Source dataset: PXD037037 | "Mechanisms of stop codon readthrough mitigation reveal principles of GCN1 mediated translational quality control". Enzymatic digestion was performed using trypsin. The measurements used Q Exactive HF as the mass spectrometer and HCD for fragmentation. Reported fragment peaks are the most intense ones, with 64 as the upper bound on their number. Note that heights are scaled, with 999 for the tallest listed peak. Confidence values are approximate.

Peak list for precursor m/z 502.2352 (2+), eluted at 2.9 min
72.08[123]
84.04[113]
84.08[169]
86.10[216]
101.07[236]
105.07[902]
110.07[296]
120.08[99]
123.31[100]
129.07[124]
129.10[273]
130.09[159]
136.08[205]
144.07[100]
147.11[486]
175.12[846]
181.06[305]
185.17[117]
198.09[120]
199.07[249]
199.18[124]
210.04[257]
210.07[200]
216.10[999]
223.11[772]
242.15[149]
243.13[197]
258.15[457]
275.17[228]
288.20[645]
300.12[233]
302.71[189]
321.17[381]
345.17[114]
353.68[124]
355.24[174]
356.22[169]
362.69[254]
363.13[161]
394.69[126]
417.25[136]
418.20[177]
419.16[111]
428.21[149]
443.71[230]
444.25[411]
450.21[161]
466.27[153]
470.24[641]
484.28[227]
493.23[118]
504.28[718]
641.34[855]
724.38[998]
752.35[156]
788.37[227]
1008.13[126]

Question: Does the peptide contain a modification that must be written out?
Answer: Yes, modified as follows: oxidation on M3.

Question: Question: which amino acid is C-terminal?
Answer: Arginine, R.

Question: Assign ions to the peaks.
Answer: 84.04 (immonium E-18); 86.10 (immonium L/I); 101.07 (immonium Q); 110.07 (immonium H); 175.12 (y1); 198.09 (b2-18); 199.07 (b2-17); 216.10 (b2); 288.20 (y2); 321.17 (y5^2); 362.69 (y6-64^2); 363.13 (b3); 394.69 (y6^2); 417.25 (y3); 450.21 (y7-17^2); 470.24 (prec-64^2); 493.23 (prec-18^2); 504.28 (y4); 641.34 (y5); 724.38 (y6-64); 788.37 (y6)

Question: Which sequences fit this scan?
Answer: SQM(+15.99)HSELR (0.99)

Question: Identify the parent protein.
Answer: Nematode cuticle collagen N-terminal domain-containing protein (col-122, Q22183, Caenorhabditis elegans), residues 43 to 50.

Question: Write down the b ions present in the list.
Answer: b2 and b3.